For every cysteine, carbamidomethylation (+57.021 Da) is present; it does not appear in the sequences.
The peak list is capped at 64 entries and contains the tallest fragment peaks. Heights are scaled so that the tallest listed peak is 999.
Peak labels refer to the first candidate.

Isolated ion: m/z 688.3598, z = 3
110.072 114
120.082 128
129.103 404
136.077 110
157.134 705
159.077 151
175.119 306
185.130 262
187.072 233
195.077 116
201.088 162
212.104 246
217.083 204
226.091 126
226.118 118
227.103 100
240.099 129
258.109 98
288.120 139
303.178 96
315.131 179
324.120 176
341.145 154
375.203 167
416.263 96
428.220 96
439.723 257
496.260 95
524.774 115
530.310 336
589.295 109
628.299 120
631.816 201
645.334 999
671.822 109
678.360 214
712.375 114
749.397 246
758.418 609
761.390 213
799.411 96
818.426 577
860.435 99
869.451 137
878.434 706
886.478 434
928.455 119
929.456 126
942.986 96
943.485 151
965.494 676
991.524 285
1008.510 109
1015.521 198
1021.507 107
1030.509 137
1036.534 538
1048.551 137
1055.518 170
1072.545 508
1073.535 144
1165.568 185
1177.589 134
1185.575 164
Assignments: nothing assigned
Likeliest peptide: no confident match

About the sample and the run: The study's record names Anolis carolinensis and Pogona vitticeps. Sample conditions: material: back skin. Protease: trypsin. Run on Orbitrap Exploris 480, fragmented with HCD.